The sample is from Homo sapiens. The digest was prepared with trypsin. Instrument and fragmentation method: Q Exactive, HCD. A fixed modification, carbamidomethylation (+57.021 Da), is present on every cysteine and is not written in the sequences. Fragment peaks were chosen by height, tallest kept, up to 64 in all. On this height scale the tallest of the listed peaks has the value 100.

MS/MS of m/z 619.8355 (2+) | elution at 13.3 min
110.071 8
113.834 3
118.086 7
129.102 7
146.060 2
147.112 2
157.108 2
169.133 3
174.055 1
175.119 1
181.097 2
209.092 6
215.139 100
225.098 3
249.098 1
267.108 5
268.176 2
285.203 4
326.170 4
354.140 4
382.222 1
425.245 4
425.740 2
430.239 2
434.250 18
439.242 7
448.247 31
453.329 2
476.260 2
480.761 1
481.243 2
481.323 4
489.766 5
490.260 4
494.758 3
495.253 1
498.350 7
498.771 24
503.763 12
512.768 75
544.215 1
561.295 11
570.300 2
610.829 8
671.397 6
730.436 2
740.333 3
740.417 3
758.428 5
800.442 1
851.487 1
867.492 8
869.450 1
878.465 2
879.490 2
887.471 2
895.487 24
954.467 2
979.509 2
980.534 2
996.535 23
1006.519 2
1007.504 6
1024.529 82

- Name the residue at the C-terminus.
  V, valine.

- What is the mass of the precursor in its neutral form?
  Take the m/z, subtract 1.00728, multiply what remains by 2, and you get 1237.656 Da.

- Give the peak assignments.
  * 118.09 = y1 +V
* 215.14 = y2 +P
* 481.24 = y4 +HE
* 954.47 = y8
* 285.20 = b2 +RK
* 481.32 = b4 +PV
* 671.40 = b5 +W(kyn)
* 758.43 = b6 +S
* 895.49 = b7 +H
* 448.25 = b7²⁺
* 1024.53 = b8 +E
* 512.77 = b8²⁺
* 561.30 = b9²⁺ +P
* 326.17 = y3-H2O
* 740.33 = y6-H2O
* 268.18 = b2-NH3
* 740.42 = b6-H2O
* 878.47 = b7-NH3
* 439.24 = b7-H2O²⁺
* 1006.52 = b8-H2O
* 1007.50 = b8-NH3
* 503.76 = b8-H2O²⁺
* 453.33 = a4
* 730.44 = a6
* 867.49 = a7
* 996.54 = a8
* 610.83 = p-H2O²⁺
* 225.10 = int. SH
* 249.10 = int. HE-H2O
* 267.11 = int. HE
* 354.14 = int. SHE
* 544.22 = int. W(kyn)SHE
* 110.07 = Imm-H

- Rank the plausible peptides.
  {"RKPVW(kyn)SHEPV": "90%"}